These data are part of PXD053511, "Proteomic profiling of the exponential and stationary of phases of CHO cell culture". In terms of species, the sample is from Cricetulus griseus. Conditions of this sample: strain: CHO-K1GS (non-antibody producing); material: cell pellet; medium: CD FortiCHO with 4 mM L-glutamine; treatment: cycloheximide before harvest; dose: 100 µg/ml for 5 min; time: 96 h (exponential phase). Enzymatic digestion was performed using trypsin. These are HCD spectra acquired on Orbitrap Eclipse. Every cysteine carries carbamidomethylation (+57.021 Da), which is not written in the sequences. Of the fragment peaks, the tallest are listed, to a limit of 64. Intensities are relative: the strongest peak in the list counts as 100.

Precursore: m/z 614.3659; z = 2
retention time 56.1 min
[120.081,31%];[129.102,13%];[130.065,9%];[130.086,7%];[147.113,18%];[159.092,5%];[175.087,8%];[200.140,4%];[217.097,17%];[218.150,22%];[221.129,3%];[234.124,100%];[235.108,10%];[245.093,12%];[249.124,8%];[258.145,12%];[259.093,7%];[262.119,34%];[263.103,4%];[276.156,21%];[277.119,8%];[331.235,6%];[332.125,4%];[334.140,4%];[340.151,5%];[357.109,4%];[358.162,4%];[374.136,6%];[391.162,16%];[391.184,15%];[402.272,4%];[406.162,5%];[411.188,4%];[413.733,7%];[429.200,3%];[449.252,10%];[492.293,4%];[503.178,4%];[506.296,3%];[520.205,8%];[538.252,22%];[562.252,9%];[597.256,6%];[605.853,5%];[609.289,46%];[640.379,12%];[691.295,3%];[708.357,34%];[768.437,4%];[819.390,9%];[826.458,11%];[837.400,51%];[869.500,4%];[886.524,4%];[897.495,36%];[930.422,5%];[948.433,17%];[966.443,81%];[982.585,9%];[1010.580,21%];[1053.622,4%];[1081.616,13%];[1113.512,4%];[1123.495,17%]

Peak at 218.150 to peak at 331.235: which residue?
The spacing of 113.085 matches leucine or isoleucine (L/I), whose residue mass is 113.084.

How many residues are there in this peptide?
The peptide has 10 residues.

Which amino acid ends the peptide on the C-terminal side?
K, lysine.

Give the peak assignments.
129.102 y1-H2O
130.086 y1-NH3
147.113 y1
159.092 imm W
200.140 y2-H2O
218.150 y2
331.235 y3
402.272 y4
413.733 b6²⁺
449.252 b7²⁺
605.853 precursor-NH3²⁺
640.379 b5
826.458 b6
869.500 a7
897.495 b7
982.585 a8
1010.580 b8
1053.622 a9
1081.616 b9

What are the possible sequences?
REQILWAIAK
Assignment confidence: 0.99

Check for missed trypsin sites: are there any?
Yes, 1: after R1.

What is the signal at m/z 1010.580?
m/z 1010.580, ion b8, the first 8 residues (REQILWAI), charge 1+.

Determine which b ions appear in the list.
b5, b6, b7, b8 and b9.

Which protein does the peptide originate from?
Uncharacterized protein LOC118238197 (LOC118238197, A0A9J7K0H3), residues 21 to 30; it is shared, with other genes numbering 2.